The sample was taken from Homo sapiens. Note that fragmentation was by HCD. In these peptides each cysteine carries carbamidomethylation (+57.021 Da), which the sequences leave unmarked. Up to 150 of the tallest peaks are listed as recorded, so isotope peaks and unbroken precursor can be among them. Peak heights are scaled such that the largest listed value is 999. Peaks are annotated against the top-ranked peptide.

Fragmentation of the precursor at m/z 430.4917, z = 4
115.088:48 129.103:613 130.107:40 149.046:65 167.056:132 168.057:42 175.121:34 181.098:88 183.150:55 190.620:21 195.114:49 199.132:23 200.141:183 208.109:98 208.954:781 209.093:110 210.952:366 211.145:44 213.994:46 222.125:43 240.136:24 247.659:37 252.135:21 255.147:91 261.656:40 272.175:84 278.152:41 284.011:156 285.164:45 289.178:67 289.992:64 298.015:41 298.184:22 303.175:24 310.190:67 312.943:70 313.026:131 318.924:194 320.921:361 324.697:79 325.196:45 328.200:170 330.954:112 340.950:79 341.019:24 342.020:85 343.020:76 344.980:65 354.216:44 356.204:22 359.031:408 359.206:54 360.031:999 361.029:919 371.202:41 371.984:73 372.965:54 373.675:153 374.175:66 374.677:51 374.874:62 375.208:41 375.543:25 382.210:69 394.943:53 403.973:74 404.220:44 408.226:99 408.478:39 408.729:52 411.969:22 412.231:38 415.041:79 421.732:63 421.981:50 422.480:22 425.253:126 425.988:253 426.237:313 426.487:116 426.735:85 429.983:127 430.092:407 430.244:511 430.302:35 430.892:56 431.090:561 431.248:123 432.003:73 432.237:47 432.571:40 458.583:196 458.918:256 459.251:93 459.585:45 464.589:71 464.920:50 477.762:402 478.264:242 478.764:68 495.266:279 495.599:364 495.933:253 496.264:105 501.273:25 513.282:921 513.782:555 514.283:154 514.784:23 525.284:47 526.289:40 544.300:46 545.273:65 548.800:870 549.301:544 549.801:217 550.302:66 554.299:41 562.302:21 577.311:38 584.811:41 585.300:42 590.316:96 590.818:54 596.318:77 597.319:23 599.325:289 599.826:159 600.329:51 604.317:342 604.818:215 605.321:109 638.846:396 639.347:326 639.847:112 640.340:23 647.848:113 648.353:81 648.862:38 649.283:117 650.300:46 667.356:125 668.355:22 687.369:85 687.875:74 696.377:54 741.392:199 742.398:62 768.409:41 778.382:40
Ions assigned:
m/z 175.121: y1 +R
m/z 272.175: y2 +P
m/z 359.206: y3 +S
m/z 545.273: y5 +DA
m/z 741.392: y7 +PV
m/z 371.202: y7^2
m/z 477.762: y9^2 +GR
m/z 513.282: y10^2 +A
m/z 548.800: y11^2 +A
m/z 599.325: y12^2 +T
m/z 647.848: y13^2 +P
m/z 432.237: y13^3
m/z 696.377: y14^2 +P
m/z 464.589: y14^3
m/z 200.141: b2 +AK
m/z 328.200: b3 +Q
m/z 425.253: b4 +P
m/z 261.656: b5^2 +P
m/z 255.147: y2-17
m/z 412.231: y4-18
m/z 590.316: y12-18^2
m/z 638.846: y13-18^2
m/z 687.369: y14-18^2
m/z 310.190: b3-18
m/z 408.226: b4-17
m/z 303.175: b6-18^2
m/z 425.988: precursor-18^4
m/z 426.237: precursor-17^4
m/z 354.216: internal KQP
m/z 356.204: internal AAGR
m/z 426.487: precursor-17^4+i
m/z 426.735: precursor-17^4+2i
m/z 432.571: y13^3+i
m/z 464.920: y14^3+i
m/z 478.264: y9^2+i
m/z 478.764: y9^2+2i
m/z 513.782: y10^2+i
m/z 514.283: y10^2+2i
m/z 514.784: y10^2+3i
m/z 549.301: y11^2+i
m/z 549.801: y11^2+2i
m/z 550.302: y11^2+3i
m/z 590.818: y12-18^2+i
m/z 599.826: y12^2+i
m/z 600.329: y12^2+2i
m/z 639.347: y13-18^2+i
m/z 639.847: y13-18^2+2i
m/z 648.353: y13^2+i
m/z 687.875: y14-18^2+i
m/z 742.398: y7+i
Top candidate: AKQPPTAAGRPVDASPR
Estimated confidence: 99%
Modifications: none | Error: +8.9 ppm | Share of listed intensity explained: 39% | Backbone bonds with an ion: 12 of 16 | Taxon: Homo sapiens | Order not fixed by the main ion series: A1-K2, G9-R10, P11-V12, D13-A14